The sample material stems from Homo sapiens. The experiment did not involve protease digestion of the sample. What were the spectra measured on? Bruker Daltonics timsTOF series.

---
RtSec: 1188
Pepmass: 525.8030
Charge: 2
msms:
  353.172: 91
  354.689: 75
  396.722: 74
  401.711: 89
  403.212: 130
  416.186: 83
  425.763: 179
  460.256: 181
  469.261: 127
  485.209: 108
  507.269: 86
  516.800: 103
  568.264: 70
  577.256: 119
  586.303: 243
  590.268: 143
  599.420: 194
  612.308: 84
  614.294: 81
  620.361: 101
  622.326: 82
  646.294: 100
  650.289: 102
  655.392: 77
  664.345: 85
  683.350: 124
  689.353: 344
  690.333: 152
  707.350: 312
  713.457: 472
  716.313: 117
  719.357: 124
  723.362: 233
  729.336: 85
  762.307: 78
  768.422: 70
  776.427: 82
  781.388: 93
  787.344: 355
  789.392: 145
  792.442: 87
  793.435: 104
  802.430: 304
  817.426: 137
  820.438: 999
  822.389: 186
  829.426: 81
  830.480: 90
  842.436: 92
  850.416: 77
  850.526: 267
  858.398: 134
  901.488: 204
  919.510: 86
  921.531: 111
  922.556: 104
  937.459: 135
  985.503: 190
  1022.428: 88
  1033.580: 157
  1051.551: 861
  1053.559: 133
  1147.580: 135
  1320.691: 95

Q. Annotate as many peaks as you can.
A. 401.71 b7-H2O^2+ | 425.76 y7^2+ | 460.26 b8^2+ | 507.27 internal HNRV | 516.80 precursor-H2O^2+ | 590.27 b5-H2O | 599.42 y5 | 689.35 b6-H2O | 690.33 b6-NH3 | 707.35 b6 | 713.46 y6 | 792.44 a7 | 802.43 b7-H2O | 820.44 b7 | 850.53 y7 | 901.49 b8-H2O | 919.51 b8 | 921.53 y8

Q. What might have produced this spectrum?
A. EAHNRVIVL
Match probability: 0.99
Also possible: -

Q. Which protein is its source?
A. Kelch repeat and BTB domain-containing protein 4 (KBTBD4, Q9NVX7), residues 96 to 104.